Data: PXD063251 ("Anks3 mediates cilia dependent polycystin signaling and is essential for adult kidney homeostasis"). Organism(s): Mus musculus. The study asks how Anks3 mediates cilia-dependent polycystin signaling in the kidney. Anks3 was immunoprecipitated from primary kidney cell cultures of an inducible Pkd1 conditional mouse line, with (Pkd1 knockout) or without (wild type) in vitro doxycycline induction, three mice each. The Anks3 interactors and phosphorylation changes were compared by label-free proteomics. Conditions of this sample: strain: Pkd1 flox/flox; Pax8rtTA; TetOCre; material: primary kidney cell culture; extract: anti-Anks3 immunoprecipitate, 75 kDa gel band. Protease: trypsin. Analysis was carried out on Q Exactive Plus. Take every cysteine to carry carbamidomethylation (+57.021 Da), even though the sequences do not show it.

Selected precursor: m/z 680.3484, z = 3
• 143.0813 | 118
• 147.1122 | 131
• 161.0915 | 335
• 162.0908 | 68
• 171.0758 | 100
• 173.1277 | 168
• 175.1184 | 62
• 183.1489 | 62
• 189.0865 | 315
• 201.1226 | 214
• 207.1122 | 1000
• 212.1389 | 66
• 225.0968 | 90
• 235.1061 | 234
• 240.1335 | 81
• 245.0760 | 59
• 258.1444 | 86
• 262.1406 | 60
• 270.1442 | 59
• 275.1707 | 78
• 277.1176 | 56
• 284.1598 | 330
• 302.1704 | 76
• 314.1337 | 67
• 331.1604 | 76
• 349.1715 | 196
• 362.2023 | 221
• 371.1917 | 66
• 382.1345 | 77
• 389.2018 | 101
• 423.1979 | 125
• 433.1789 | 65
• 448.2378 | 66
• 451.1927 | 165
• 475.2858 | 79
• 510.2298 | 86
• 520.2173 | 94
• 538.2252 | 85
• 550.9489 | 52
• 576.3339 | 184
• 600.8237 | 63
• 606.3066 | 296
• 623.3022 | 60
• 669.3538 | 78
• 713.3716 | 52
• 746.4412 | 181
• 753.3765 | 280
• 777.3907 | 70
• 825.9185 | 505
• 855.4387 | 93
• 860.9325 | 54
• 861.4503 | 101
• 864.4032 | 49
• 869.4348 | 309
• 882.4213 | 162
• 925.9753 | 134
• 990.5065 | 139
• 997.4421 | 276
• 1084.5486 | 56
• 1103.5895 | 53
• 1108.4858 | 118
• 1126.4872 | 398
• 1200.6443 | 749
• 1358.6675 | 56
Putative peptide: TSLSPESHPIEDGITLSQK (prob. 0.99)
Calculated monoisotopic mass: 2038.0219 Da | Bonds covered: 14 of 18 | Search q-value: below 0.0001 | Source protein: PWWP domain-containing DNA repair factor 3A (Pwwp3a, Q6DID5)
Peak annotations: 147.1122 is y1, 275.1707 is y2, 362.2023 is y3, 475.2858 is y4, 576.3339 is y5, 746.4412 is y7, 990.5065 is y9, 1103.5895 is y10, 1200.6443 is y11, 600.8237 is y11²⁺, 669.3538 is y12²⁺, 777.3907 is y14²⁺, 825.9185 is y15²⁺, 869.4348 is y16²⁺, 925.9753 is y17²⁺, 189.0865 is b2, 302.1704 is b3, 389.2018 is b4, 258.1444 is y2-NH3, 171.0758 is b2-H2O, 284.1598 is b3-H2O, 371.1917 is b4-H2O, 161.0915 is a2, 173.1277 is SL-CO internal, 201.1226 is SL internal, 225.0968 is SH internal, 245.0760 is ED internal, 314.1337 is SPE internal, 451.1927 is PESH internal